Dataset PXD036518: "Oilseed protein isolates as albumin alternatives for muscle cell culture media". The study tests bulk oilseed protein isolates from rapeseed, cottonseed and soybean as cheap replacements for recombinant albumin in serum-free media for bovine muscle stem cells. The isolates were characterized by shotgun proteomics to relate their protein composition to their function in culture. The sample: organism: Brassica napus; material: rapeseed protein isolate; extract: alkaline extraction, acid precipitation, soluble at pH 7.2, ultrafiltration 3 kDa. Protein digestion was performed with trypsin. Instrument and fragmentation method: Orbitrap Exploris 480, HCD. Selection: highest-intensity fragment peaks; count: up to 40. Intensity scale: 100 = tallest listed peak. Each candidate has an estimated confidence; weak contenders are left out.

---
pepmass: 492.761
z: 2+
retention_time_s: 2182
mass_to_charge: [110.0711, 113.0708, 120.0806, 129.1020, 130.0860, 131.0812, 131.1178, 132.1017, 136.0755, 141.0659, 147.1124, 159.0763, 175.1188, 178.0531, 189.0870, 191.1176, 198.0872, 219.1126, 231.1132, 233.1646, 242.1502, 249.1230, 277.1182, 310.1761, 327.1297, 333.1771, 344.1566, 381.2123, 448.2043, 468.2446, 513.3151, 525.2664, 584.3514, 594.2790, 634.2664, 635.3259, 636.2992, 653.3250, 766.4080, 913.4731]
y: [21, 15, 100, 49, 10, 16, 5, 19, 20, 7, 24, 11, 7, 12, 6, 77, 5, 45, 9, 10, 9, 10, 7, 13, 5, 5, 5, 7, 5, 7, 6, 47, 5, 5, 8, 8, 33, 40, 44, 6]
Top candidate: AFIQGSAYK
P(correct): 99%
Formula: C46H69N11O13
Calculated mass: 983.5076 Da
Matched intensity: 76%
Bond coverage: 8 of 8
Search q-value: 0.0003
Order not shown by the fragments: none
Peaks accounted for: imm(F) (120.0806); y1-H2O (129.1020); y1-NH3 (130.0860); internal SA-CO (131.0812); imm(Y) (136.0755); internal SA-H2O (141.0659); y1 (147.1124); internal SA (159.0763); a2 (191.1176); b2 (219.1126); internal IQ (242.1502); y2 (310.1761); internal QGSA (344.1566); y3 (381.2123); y4 (468.2446); y5 (525.2664); y6-NH3 (636.2992); y6 (653.3250); y7 (766.4080); y8 (913.4731)